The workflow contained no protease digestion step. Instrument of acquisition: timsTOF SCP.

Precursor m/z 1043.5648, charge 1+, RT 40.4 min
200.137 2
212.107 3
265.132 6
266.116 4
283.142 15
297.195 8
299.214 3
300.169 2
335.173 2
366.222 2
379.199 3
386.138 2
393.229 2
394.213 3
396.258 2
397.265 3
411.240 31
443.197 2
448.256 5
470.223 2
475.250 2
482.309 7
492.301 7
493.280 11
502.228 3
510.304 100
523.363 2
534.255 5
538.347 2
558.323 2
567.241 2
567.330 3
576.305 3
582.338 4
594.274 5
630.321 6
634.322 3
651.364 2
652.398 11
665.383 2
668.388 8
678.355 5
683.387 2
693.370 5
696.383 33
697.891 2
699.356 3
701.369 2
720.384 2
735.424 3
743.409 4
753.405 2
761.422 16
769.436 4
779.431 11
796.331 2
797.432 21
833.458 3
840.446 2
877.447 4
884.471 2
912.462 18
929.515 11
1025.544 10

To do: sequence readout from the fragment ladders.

Charge 1+ and m/z 1043.5648 put the neutral mass of the precursor at 1042.558 Da.

The y ladder begins at 19.018 (water plus a proton) and is read from the C-terminus:
y? 534.255: +515.237 = residues left unassigned
y? 761.422: +227.167 = a gap that may be K + V (this step gives no order)
y? 929.515: +168.093 = a gap that may be A + P (this step gives no order)
Gap between the last y ion and the whole peptide (MH+): 114.05 = N

With a proton (1.007) as the starting point, the b ladder from the N-terminus reads:
b2 212.107: +211.100 = a gap that may be N + P (this step gives no order)
b3 283.142: +71.035 = A
b4 411.240: +128.098 = K
b5 510.304: +99.064 = V
b6 696.383: +186.079 = W
b7 797.432: +101.049 = T
b8 912.462: +115.030 = D
The last b ion falls 113.09 short of MH+ minus water, which corresponds to L/I

The complement of y 929.515 lies 97.05 from b 212.107: P

The spectrum matches NPAKVWTDL, whose calculated mass is 1042.545 Da. The ladders do not distinguish L from I.

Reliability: very strong, 99%
Peak assignments:
internal AK	200.137
b(2)	212.107
b(3)	283.142
internal PAK	297.195
internal AKV	299.214
b(4)-H2O	393.229
b(4)-NH3	394.213
internal PAKV	396.258
b(4)	411.240
a(5)	482.309
b(5)-H2O	492.301
b(5)-NH3	493.280
internal VWTD	502.228
b(5)	510.304
y(4)	534.255
internal PAKVW	582.338
a(6)	668.388
internal PAKVWT	683.387
b(6)	696.383
y(6)-H2O	743.409
y(6)	761.422
a(7)	769.436
b(7)-H2O	779.431
b(7)	797.432
a(8)	884.471
b(8)	912.462
y(8)	929.515
precursor-H2O	1025.544